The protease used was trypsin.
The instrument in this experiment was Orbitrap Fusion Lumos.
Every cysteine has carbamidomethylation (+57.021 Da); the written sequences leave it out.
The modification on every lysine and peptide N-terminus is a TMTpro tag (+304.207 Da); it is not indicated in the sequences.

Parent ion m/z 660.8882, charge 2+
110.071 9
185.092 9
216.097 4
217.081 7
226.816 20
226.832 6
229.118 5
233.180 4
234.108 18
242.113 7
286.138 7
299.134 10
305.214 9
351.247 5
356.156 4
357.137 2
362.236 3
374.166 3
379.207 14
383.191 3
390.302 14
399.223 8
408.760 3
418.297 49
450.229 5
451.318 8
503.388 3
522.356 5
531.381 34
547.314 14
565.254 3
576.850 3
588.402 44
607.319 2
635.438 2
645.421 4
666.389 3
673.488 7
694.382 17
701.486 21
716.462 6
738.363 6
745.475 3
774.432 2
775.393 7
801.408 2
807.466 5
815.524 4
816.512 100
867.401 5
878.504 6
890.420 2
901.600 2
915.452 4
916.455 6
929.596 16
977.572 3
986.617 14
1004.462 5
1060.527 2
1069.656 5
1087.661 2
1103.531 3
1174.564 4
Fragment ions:
y2-H2O	216.097
y2-NH3	217.081
int ID	229.118
y2	234.108
int GID	286.138
whole tag	305.214
y4-H2O	374.166
a1	390.302
int IGID	399.223
b1	418.297
a2	503.388
b2	531.381
b3	588.402
a4	673.488
b4	701.486
b5	816.512
a6	901.600
b6	929.596
b7	986.617
b8-H2O	1069.656
b8	1087.661
Rank 1: IIGIDLGTTN
How sure: confident, 99%
Formula: C52[13C]7H102N12[15N]2O19; Error: -0.2 ppm; Intensity explained: 61%; Backbone bonds with an ion: 8 of 9; Protein: Chaperone protein DnaK (dnaK, Q6MNF8); Residues: 4-13; Taxon: Bdellovibrio bacteriovorus; Precursor neutral mass: 1319.762 Da; Residues whose order the peaks leave open: T9-N10